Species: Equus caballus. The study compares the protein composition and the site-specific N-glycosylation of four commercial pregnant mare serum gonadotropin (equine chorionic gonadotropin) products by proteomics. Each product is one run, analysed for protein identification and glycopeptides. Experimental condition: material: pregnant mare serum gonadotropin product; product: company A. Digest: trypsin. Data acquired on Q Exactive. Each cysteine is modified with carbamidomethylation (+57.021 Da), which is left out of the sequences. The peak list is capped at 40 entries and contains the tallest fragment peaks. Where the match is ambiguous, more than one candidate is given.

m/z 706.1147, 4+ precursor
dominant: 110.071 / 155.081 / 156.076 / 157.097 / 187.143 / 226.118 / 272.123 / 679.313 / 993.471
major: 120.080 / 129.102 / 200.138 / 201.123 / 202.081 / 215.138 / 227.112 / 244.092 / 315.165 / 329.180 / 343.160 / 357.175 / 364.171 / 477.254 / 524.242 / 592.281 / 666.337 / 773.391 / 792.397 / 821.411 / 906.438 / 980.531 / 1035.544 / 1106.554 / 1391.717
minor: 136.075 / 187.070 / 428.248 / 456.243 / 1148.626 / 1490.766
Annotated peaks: y1 +H = 156.08, y2 +A = 227.11, y3 +H = 364.17, y4 +L = 477.25, y5 +D = 592.28, y6 +S = 679.31, y7 +L = 792.40, y8 +N = 906.44, y9 +S = 993.47, y10 +L = 1106.55, y13^2+ +PGA = 666.34, b2 +VG = 157.10, b3 +D = 272.12, b4 +A = 343.16, b5 +L = 456.24, b15 = 1490.77, a2 = 129.10, a4 = 315.17, a5 = 428.25, internal PG = 155.08, internal DA = 187.07, internal LT-28 = 187.14, internal LS = 201.12, internal SN = 202.08, internal LT = 215.14, internal PGA = 226.12, internal GDA = 244.09, internal GALS = 329.18, internal GDAL = 357.18, Imm-H = 110.07
Call: VGDALTLAVGHLDDLPGALSNLSDLHAH - 99%
Modified residues: none | Molecular formula: C123H197N35O41 | Theoretical neutral mass: 2820.4406 Da | Mass error: -3.9 ppm | Neutral mass: 2820.430 Da | Termini: one end was not made by the enzyme